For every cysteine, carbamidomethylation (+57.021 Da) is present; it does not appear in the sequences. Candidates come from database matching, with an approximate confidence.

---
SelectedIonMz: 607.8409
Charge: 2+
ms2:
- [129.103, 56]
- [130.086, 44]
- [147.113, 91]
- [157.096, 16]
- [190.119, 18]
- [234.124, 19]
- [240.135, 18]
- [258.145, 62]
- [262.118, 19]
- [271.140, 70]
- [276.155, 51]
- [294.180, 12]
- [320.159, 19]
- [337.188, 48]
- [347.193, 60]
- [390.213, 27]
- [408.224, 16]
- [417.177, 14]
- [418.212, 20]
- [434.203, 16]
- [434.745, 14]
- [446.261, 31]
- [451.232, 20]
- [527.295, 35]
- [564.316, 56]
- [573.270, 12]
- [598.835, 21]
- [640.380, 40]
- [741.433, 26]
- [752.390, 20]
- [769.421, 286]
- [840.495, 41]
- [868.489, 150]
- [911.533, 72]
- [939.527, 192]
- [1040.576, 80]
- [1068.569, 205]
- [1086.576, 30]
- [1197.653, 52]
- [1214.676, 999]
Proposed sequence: RLQELEVAEK [99%]
Molecular formula: C52H91N15O18
Monoisotopic mass: 1213.6667 Da
Precursor mass error: +0.5 ppm
Protein match: Uncharacterized protein LOC113492191 (LOC113492191, A0A7E5VAN0)
Species: Trichoplusia ni
Measured neutral mass: 1213.667 Da
Residues the ladder does not order: R1-E4
Marked peaks: y1-H2O (129.10), y1-NH3 (130.09), y1 (147.11), y2-H2O (258.15), y2 (276.16), y3 (347.19), b7²⁺ (434.75), y4 (446.26), b4 (527.30), precursor-H2O²⁺ (598.84), b5 (640.38), b6-NH3 (752.39), b6 (769.42), a7 (840.50), b7 (868.49), a8 (911.53), b8 (939.53), a9 (1040.58), b9 (1068.57), precursor (1214.68)

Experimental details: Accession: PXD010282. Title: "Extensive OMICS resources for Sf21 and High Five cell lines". Species listed for the study: Spodoptera frugiperda and Trichoplusia ni. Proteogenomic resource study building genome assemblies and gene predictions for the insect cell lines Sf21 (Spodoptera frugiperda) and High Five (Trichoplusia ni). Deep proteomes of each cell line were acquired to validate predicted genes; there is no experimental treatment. Experimental condition: strain: High Five; material: cells; extract: tryptic peptides, high pH reversed-phase prefractionated; method: MaxQuant Andromeda peak list, HCD FTMS. Protease: trypsin. Where isotope peaks gave a fragment's charge, it was converted to its singly charged m/z.